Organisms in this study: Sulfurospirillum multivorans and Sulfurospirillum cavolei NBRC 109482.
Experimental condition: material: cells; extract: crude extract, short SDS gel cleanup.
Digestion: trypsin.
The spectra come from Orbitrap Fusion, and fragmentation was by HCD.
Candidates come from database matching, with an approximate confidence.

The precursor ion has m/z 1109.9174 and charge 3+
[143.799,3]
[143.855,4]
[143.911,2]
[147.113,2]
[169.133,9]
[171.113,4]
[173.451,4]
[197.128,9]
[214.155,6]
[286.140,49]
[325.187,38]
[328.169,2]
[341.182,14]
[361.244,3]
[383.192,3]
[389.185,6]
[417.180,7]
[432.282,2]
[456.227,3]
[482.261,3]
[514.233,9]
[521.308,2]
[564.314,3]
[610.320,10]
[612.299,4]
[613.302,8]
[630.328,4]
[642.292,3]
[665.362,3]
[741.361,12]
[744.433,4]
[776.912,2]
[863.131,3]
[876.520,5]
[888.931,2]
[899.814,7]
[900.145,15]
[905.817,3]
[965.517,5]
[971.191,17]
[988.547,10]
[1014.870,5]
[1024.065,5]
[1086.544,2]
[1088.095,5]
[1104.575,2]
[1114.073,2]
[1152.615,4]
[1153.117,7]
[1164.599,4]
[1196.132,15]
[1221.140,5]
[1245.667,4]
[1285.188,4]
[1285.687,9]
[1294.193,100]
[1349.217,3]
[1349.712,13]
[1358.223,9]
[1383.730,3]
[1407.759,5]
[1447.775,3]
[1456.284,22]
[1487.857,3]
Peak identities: 147.113 y1+ +K | 361.244 y3+ +TI | 432.282 y4+ +A | 876.520 y8+ | 1487.857 y13+ | 744.433 y13++ | 988.547 y17++ | 1024.065 y18++ +A | 1088.095 y19++ +Q | 1152.615 y20++ +E | 1196.132 y21++ +S | 1245.667 y22++ +V | 1294.193 y23++ +P | 1358.223 y24++ +Q | 1407.759 y25++ +V | 1456.284 y26++ +P | 1014.870 y27+++ +M | 171.113 b2+ +VA | 286.140 b3+ +D | 417.180 b4+ +M | 514.233 b5+ +P | 613.302 b6+ +V | 741.361 b7+ +Q | 1285.188 y23-H2O++ | 1285.687 y23-NH3++ | 1349.217 y24-H2O++ | 1349.712 y24-NH3++ | 1447.775 y26-NH3++ | 389.185 a4+ | 169.133 int. PV-CO | 197.128 int. PV | 325.187 int. PVQ | 328.169 int. MPV | 456.227 int. MPVQ | 521.308 int. PVQPV | 612.299 int. PVSEQA | 1153.117 y20++ M+1
Top hit: VADMPVQPVSEQAPIYDRPTKEPAYLATIK, 99%
Modifications: none; Calculated monoisotopic mass: 3326.7221 Da; Share of listed intensity explained: 75%; Taxon: Sulfurospirillum multivorans; Measured neutral mass: 3326.730 Da; Stretches of unproven order: V1-A2, P14-D17, R18-E22, P23-L26, T28-I29